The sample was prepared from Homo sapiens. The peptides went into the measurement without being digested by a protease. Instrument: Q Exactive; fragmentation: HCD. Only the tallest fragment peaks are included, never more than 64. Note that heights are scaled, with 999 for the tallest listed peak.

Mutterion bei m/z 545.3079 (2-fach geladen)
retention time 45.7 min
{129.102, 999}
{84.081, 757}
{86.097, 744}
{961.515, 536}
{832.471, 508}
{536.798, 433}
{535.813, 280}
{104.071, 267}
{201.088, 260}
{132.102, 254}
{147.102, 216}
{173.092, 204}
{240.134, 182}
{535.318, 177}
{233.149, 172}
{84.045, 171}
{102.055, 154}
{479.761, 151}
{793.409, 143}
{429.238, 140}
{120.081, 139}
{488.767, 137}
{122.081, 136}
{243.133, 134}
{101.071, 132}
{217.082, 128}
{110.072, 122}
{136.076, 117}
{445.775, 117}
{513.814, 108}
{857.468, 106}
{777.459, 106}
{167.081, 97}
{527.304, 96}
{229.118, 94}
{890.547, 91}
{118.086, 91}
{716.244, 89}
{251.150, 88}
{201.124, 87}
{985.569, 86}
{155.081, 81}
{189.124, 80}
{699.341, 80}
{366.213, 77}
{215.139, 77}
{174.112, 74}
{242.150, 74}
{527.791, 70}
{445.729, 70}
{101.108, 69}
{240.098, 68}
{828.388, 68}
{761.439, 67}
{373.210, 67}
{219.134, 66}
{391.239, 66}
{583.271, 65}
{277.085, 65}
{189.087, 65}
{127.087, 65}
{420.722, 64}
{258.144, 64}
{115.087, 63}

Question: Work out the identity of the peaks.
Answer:
* 132.10 = y1
* 233.15 = y2
* 761.44 = y6
* 832.47 = y7
* 961.52 = y8
* 258.14 = b2
* 857.47 = b7
* 429.24 = b7++
* 479.76 = b8++
* 215.14 = y2-H2O
* 240.13 = b2-H2O
* 420.72 = b7-NH3++
* 101.11 = a1
* 536.80 = precursor-NH3++
* 84.05 = imm E-H2O
* 84.08 = imm K-NH3
* 86.10 = imm L/I
* 101.07 = imm Q
* 102.06 = imm E

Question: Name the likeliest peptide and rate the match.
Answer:
1) KEAQRIMTL (99%)

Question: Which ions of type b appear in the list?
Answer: b2, b7 and b8.